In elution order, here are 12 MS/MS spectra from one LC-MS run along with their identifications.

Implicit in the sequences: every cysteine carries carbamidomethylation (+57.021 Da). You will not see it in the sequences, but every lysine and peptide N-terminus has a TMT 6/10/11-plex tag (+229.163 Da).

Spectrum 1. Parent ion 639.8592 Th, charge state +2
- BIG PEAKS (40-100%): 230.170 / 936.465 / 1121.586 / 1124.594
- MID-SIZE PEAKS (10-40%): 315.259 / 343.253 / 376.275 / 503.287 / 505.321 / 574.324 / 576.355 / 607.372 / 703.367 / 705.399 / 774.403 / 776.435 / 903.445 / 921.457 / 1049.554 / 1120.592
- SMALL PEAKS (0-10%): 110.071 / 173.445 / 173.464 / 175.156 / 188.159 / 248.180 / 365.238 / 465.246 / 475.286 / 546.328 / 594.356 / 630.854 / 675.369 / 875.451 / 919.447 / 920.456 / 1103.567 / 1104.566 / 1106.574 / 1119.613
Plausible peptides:
- ICAEAEK	0.99
PTMs: only the fixed ones
Error: -1.3 ppm
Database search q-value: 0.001
Peak assignments: 376.275 y1, 505.321 y2, 576.355 y3, 705.399 y4, 776.435 y5, 936.465 y6, 343.253 b1, 503.287 b2, 574.324 b3, 703.367 b4, 774.403 b5, 903.445 b6, 919.447 y6-NH3, 315.259 a1, 475.286 a2, 546.328 a3, 675.369 a4, 875.451 a6, 630.854 parent-H2O^2+, 230.170 tag ion, 920.456 y6-NH3 isotope

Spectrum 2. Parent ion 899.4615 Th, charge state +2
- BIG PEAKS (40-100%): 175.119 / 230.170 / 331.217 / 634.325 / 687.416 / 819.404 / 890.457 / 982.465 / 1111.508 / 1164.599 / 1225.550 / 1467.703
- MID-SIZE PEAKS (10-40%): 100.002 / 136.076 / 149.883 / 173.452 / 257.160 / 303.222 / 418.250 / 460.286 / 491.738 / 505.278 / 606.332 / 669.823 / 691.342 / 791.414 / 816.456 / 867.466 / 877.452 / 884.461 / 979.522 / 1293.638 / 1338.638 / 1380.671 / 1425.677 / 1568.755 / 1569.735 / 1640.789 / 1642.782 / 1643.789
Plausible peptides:
- TSSEGQYENISVVR	0.99
PTMs: only the fixed ones
Error: -1.3 ppm
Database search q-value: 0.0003
Peak assignments: 175.119 y1, 460.286 y4, 687.416 y6, 816.456 y7, 979.522 y8, 1164.599 y10, 1293.638 y11, 1380.671 y12, 1467.703 y13, 331.217 b1, 418.250 b2, 505.278 b3, 634.325 b4, 691.342 b5, 819.404 b6, 982.465 b7, 1111.508 b8, 1225.550 b9, 1338.638 b10, 1425.677 b11, 257.160 y2-NH3, 303.222 a1, 606.332 a4, 890.457 parent-H2O^2+, 136.076 immonium Y, 230.170 tag ion

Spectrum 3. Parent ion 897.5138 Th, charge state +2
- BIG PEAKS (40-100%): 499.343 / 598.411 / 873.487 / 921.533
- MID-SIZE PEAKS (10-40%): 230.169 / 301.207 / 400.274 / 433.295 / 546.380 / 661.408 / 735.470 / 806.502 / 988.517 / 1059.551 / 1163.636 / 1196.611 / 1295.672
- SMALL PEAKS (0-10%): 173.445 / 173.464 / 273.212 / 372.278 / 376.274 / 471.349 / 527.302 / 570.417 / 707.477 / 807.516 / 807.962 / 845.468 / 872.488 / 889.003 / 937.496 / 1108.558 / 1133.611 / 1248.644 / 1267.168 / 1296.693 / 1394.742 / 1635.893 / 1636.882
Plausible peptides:
- AVVVHADPDDLGK	0.99
PTMs: only the fixed ones
Error: +2.3 ppm
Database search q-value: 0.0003
Peak assignments: 376.274 y1, 433.295 y2, 546.380 y3, 661.408 y4, 873.487 y6, 988.517 y7, 1059.551 y8, 1196.611 y9, 1295.672 y10, 1394.742 y11, 301.207 b1, 400.274 b2, 499.343 b3, 598.411 b4, 735.470 b5, 806.502 b6, 921.533 b7, 1133.611 b9, 1248.644 b10, 273.212 a1, 372.278 a2, 471.349 a3, 570.417 a4, 707.477 a5, 889.003 parent-NH3^2+, 230.169 tag ion

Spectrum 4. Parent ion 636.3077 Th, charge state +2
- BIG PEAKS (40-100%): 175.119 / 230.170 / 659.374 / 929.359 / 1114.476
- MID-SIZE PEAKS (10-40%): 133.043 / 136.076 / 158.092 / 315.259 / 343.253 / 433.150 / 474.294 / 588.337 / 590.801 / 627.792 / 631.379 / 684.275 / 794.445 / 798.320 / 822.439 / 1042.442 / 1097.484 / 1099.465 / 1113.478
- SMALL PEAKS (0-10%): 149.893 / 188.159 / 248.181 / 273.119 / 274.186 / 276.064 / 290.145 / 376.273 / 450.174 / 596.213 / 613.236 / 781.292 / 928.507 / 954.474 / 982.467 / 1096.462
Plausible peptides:
- LMNAYCDR	0.99
PTMs: only the fixed ones
Error: +0.6 ppm
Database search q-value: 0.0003
Peak assignments: 175.119 y1, 290.145 y2, 450.174 y3, 613.236 y4, 684.275 y5, 798.320 y6, 929.359 y7, 343.253 b1, 474.294 b2, 588.337 b3, 659.374 b4, 822.439 b5, 982.467 b6, 1097.484 b7, 158.092 y1-NH3, 273.119 y2-NH3, 433.150 y3-NH3, 596.213 y4-NH3, 781.292 y6-NH3, 315.259 a1, 631.379 a4, 794.445 a5, 954.474 a6, 627.792 parent-NH3^2+, 276.064 internal CD, 133.043 immonium C(cam), 136.076 immonium Y, 230.170 tag ion

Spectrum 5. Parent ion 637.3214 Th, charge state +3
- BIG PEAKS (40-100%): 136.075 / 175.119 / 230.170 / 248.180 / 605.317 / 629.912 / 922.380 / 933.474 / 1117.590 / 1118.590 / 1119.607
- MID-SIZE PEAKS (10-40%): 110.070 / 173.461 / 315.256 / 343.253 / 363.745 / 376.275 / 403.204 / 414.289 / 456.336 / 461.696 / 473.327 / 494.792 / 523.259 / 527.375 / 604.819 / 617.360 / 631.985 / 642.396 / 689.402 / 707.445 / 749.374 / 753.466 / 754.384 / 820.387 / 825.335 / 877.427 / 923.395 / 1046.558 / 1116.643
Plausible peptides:
- GRPLAYTPFCDNNR	0.90
PTMs: only the fixed ones
Error: -2.3 ppm
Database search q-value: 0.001
Peak assignments: 175.119 y1, 403.204 y3, 825.335 y6, 922.380 y7, 461.696 y7^2+, 494.792 b7^2+, 754.384 b11^2+, 707.445 b5-NH3, 136.075 immonium Y, 230.170 tag ion

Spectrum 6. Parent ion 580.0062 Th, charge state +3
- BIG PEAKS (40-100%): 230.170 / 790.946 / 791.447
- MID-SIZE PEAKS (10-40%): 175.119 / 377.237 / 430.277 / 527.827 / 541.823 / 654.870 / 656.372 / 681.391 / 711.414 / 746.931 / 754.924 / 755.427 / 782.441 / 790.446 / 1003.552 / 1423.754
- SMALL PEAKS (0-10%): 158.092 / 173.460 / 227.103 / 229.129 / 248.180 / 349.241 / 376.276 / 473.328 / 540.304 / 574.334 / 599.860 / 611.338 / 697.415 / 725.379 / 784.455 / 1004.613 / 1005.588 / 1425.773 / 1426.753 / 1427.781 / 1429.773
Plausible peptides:
- FYANKPELAAR	0.99
PTMs: only the fixed ones
Error: -0.7 ppm
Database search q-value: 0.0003
Peak assignments: 175.119 y1, 430.277 y4, 656.372 y6, 599.860 y9^2+, 681.391 y10^2+, 377.237 b1, 540.304 b2, 611.338 b3, 725.379 b4, 541.823 b5^2+, 654.870 b7^2+, 711.414 b8^2+, 746.931 b9^2+, 158.092 y1-NH3, 229.129 y2-NH3, 349.241 a1, 574.334 parent-NH3^3+, 230.170 tag ion

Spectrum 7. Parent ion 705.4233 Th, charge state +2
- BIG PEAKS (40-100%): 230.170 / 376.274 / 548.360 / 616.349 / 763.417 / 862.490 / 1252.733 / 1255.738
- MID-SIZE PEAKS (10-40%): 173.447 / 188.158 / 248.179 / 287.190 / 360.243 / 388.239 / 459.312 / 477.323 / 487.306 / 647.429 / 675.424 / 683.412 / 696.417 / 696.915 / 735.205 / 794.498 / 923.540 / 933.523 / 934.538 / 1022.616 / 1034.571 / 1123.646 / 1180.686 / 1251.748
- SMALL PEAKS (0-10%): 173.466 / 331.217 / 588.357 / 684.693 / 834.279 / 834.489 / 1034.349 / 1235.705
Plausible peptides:
- GTVEFVATK	0.99
PTMs: only the fixed ones
Error: -0.8 ppm
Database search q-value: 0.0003
Peak assignments: 376.274 y1, 477.323 y2, 548.360 y3, 647.429 y4, 794.498 y5, 923.540 y6, 1022.616 y7, 1123.646 y8, 287.190 b1, 388.239 b2, 487.306 b3, 616.349 b4, 763.417 b5, 862.490 b6, 933.523 b7, 1034.571 b8, 360.243 a2, 459.312 a3, 588.357 a4, 834.489 a6, 696.417 parent-H2O^2+, 696.915 parent-NH3^2+, 230.170 tag ion

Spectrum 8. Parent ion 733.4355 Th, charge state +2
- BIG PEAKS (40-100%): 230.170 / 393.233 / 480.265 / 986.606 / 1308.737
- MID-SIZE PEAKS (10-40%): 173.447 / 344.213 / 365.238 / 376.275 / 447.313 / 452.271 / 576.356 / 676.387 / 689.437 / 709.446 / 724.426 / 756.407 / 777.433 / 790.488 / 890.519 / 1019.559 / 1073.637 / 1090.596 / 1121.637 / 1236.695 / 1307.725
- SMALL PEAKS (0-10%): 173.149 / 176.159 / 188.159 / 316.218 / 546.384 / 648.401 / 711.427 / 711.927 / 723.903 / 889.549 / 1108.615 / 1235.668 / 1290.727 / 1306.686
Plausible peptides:
- YSPVTLEAK	0.99
PTMs: only the fixed ones
Error: -2.0 ppm
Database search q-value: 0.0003
Peak assignments: 376.275 y1, 447.313 y2, 576.356 y3, 689.437 y4, 790.488 y5, 889.549 y6, 986.606 y7, 1073.637 y8, 393.233 b1, 480.265 b2, 676.387 b4, 777.433 b5, 890.519 b6, 1019.559 b7, 1090.596 b8, 365.238 a1, 452.271 a2, 724.426 parent-H2O^2+, 230.170 tag ion

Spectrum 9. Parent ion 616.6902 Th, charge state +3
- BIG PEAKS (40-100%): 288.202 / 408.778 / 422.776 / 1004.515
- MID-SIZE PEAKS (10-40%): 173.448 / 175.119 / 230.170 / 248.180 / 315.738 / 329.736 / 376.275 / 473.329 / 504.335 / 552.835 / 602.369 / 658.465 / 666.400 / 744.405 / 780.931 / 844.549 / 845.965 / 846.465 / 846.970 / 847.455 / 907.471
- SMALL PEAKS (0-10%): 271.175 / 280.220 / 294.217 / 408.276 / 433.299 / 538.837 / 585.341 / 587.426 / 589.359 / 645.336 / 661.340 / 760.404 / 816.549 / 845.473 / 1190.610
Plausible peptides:
- KAWPYVQNDLR	0.99
PTMs: only the fixed ones
Error: +1.5 ppm
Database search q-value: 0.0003
Peak assignments: 175.119 y1, 288.202 y2, 645.336 y5, 744.405 y6, 907.471 y7, 1004.515 y8, 1190.610 y9, 587.426 b1, 294.217 b1^2+, 658.465 b2, 329.736 b2^2+, 844.549 b3, 422.776 b3^2+, 552.835 b5^2+, 602.369 b6^2+, 666.400 b7^2+, 780.931 b9^2+, 271.175 y2-NH3, 816.549 a3, 230.170 tag ion

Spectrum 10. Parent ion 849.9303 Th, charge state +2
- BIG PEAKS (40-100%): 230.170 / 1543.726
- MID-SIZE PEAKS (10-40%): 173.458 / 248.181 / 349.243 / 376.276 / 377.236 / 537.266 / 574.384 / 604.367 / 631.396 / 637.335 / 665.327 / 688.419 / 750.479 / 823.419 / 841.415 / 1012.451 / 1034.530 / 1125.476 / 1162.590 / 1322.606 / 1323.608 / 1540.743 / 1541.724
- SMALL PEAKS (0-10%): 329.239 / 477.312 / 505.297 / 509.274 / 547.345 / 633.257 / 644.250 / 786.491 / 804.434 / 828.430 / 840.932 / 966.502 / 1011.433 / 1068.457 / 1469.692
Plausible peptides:
- FCQWCGGPTK	0.99
PTMs: only the fixed ones
Error: +2.2 ppm
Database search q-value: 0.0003
Peak assignments: 376.276 y1, 574.384 y3, 631.396 y4, 688.419 y5, 1034.530 y7, 1162.590 y8, 1322.606 y9, 377.236 b1, 537.266 b2, 665.327 b3, 1011.433 b5, 1068.457 b6, 1125.476 b7, 349.243 a1, 509.274 a2, 637.335 a3, 840.932 parent-H2O^2+, 841.415 parent-NH3^2+, 230.170 tag ion

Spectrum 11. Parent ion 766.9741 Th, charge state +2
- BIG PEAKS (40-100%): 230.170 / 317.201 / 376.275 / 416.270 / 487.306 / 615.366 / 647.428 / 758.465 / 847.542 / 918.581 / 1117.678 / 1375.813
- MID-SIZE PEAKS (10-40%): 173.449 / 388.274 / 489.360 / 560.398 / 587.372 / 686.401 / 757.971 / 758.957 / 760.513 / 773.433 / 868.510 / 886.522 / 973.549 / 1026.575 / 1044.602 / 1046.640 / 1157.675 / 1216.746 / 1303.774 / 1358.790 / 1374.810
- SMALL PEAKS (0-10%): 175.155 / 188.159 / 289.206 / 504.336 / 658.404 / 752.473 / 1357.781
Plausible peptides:
- SVAQASLSALK	0.99
PTMs: only the fixed ones
Error: -0.2 ppm
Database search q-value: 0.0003
Peak assignments: 376.275 y1, 489.360 y2, 560.398 y3, 647.428 y4, 760.513 y5, 847.542 y6, 918.581 y7, 1046.640 y8, 1117.678 y9, 1216.746 y10, 317.201 b1, 416.270 b2, 487.306 b3, 615.366 b4, 686.401 b5, 773.433 b6, 886.522 b7, 973.549 b8, 1157.675 b10, 868.510 b7-H2O, 1026.575 b9-H2O, 289.206 a1, 388.274 a2, 587.372 a4, 658.404 a5, 757.971 parent-H2O^2+, 758.465 parent-NH3^2+, 230.170 tag ion

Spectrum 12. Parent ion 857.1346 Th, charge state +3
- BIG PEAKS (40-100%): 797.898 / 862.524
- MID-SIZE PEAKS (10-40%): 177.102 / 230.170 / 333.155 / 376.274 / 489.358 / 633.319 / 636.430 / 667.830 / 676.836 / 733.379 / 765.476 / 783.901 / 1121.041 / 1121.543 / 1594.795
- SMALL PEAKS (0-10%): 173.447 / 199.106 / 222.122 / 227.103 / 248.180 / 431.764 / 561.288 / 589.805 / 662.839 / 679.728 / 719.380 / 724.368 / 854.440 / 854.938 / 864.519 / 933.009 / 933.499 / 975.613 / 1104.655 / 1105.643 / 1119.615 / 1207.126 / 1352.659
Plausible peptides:
- RPSSSFTEGSSIEIPEFLK	0.99
PTMs: only the fixed ones
Error: -0.8 ppm
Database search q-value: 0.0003
Peak assignments: 376.274 y1, 489.358 y2, 636.430 y3, 765.476 y4, 862.524 y5, 431.764 y5^2+, 975.613 y6, 1104.655 y7, 561.288 b8^2+, 589.805 b9^2+, 633.319 b10^2+, 1352.659 b11, 676.836 b11^2+, 733.379 b12^2+, 1594.795 b13, 797.898 b13^2+, 854.440 b14^2+, 667.830 b11-H2O^2+, 724.368 b12-H2O^2+, 199.106 internal PE-CO, 227.103 internal PE, 230.170 tag ion, 854.938 b14^2+ isotope

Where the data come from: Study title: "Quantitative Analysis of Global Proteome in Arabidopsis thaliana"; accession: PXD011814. Material from Arabidopsis thaliana was analysed. Recorded for this sample: material: seedling. For digestion, trypsin was used. The spectra come from Q Exactive, and fragmentation was by HCD.